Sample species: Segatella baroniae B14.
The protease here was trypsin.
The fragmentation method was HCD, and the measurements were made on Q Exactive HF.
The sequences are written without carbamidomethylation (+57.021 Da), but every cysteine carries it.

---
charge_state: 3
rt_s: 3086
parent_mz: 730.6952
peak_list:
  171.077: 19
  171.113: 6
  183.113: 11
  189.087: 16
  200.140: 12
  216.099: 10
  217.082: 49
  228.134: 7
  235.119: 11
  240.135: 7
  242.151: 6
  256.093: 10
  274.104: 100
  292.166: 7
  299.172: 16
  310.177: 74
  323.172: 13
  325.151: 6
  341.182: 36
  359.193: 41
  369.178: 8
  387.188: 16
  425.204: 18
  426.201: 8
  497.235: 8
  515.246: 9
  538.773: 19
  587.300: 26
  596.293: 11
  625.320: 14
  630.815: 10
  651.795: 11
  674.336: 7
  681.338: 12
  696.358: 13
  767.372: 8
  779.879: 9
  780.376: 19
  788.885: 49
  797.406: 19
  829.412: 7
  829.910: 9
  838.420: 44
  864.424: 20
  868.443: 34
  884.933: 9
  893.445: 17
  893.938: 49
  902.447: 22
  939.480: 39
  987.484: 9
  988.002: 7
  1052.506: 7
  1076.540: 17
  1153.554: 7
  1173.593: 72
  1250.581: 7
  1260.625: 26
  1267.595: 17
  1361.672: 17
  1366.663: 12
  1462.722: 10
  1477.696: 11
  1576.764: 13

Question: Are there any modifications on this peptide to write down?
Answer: None to report.

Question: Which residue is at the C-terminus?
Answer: Lysine (K)

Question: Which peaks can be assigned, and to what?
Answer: b3 = 274.104, y2 = 310.177, y11 = 1173.593, y15 2+ = 788.885, y17-NH3 2+ = 893.938, b2 = 217.082, y16 2+ = 838.420, a4 = 359.193, y9 = 939.480, y8 = 868.443, y12 = 1260.625, y11 2+ = 587.300, y17 2+ = 902.447, y10 2+ = 538.773, y7 = 797.406, y7-NH3 = 780.376, y3 = 425.204, y10 = 1076.540, y17-H2O 2+ = 893.445, y13 = 1361.672, a2 = 189.087, int GIQ = 299.172, b4 = 387.188, y5 = 625.320, y15 = 1576.764, y6 = 696.358, y13 2+ = 681.338, int QV-CO = 200.140, int PH = 235.119, b15-NH3 = 1477.696, y12 2+ = 630.815, y14 = 1462.722, b3-H2O = 256.093, int NT = 216.099, y16-NH3 2+ = 829.910, y15-H2O 2+ = 779.879, b5 = 515.246, b5-H2O = 497.235, b4-H2O = 369.178, int QV = 228.134, y2-H2O = 292.166, b8 = 829.412, int IQ = 242.151, int GI = 171.113

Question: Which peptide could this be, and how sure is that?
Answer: TDGIQVNTTSPHAATASLDYK
Chance of being right: 0.99

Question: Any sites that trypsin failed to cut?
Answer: It has none.

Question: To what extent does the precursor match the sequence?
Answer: Against the calculated m/z of 730.6940, the error is +1.7 ppm.

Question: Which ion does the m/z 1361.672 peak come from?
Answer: The ion y13 accounts for m/z 1361.672: the last 13 residues (TSPHAATASLDYK), charge 1+.

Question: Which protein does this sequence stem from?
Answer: Putative TonB-dependent outer membrane receptor protein (PBR_1092, D8E003), residues 650 to 670.